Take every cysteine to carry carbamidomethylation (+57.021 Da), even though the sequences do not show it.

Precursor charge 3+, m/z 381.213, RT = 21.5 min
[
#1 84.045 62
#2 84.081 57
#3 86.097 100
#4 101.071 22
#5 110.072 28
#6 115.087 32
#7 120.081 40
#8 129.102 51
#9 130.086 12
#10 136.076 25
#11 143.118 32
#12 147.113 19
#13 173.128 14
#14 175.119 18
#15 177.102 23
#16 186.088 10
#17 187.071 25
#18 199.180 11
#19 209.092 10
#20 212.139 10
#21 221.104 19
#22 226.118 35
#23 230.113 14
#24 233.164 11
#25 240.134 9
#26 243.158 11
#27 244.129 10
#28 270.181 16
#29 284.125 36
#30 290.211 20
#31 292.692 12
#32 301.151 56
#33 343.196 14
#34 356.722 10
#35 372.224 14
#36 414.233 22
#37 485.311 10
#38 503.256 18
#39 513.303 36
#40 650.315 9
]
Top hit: GIKDVVTQPQG (probable)
Monoisotopic mass: 1140.6139 Da
Intensity explained: 49%
Bond coverage: 3 of 10
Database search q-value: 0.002
Observed mass: 1140.617 Da
Residues the ladder does not order: G1-D4, V6-Q8, P9-G11
Fragment matches:
* 84.05 = imm Q-17
* 84.08 = imm K-17
* 86.10 = imm L/I
* 101.07 = imm Q
* 143.12 = a2
* 186.09 = y2-18
* 187.07 = y2-17
* 284.13 = y3-17
* 301.15 = y3
* 343.20 = internal KDV
* 414.23 = b4
* 485.31 = a5
* 513.30 = b5

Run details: Digestion of the proteins employed trypsin. Note that the data were acquired on Q Exactive HF with HCD fragmentation.